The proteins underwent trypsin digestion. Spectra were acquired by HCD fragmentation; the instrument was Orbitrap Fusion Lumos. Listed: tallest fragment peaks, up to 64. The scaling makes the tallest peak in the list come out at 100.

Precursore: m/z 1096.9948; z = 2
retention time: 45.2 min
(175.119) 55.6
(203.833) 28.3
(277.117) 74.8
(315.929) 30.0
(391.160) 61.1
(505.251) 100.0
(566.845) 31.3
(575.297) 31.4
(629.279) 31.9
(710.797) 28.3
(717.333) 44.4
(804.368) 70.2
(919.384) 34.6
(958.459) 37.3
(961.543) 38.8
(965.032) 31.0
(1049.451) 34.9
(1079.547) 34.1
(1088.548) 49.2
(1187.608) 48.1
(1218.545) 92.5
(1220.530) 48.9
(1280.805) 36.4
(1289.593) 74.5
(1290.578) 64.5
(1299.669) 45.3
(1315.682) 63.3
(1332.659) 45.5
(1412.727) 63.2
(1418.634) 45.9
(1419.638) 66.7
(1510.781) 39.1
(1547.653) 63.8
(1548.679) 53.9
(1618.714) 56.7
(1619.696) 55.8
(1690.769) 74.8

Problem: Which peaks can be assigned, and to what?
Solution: 175.119 (y1+), 505.251 (y4+), 717.333 (y6+), 804.368 (y7+), 919.384 (y8+), 1218.545 (y11+), 1289.593 (y12+), 1418.634 (y13+), 1547.653 (y14+), 1618.714 (y15+), 277.117 (b2+), 391.160 (b3+), 1419.638 (y13+ iso1)

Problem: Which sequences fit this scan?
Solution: FENLAAEEAGLEDSPDSGWR (very high)

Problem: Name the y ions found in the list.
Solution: y1, y4, y6, y7, y8, y11, y12, y13, y14 and y15.

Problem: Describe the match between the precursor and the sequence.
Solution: Expected m/z 1096.9902; deviation +4.2 ppm.

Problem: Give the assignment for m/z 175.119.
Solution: For m/z 175.119, the assignment is y1+: the last residue (R), charge 1+.

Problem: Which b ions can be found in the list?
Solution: b2 and b3.